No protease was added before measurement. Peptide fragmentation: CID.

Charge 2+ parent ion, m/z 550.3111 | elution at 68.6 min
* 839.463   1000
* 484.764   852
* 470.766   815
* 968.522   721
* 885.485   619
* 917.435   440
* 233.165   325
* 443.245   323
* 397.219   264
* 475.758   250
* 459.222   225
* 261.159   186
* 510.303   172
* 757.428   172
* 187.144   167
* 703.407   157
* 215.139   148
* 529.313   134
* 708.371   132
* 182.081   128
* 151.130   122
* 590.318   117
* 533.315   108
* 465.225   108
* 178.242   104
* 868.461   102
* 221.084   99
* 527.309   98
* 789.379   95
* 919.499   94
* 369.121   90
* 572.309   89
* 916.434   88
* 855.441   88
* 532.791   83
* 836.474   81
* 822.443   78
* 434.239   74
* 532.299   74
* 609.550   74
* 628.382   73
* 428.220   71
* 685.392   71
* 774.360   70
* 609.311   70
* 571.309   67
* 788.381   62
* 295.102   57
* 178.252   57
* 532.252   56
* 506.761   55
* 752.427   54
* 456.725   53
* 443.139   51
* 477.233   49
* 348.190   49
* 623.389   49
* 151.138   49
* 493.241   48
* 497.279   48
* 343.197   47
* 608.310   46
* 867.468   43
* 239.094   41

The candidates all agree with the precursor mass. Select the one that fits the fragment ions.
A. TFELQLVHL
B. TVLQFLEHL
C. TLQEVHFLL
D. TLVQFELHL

C; TLQEVHFLL. The matched b and y ions number 2 for A, 2 for B, 13 for C and 5 for D.

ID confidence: 0.99
Peak assignments:
187.14  a2
215.14  b2
343.20  b3
428.22  b7(2+)
434.24  y7-H2O(2+)
443.25  y7(2+)
475.76  b8-H2O(2+)
484.76  b8(2+)
529.31  y4
571.31  b5
628.38  y5
708.37  b6
757.43  y6
855.44  b7
867.47  y7-H2O
868.46  y7-NH3
885.49  y7
968.52  b8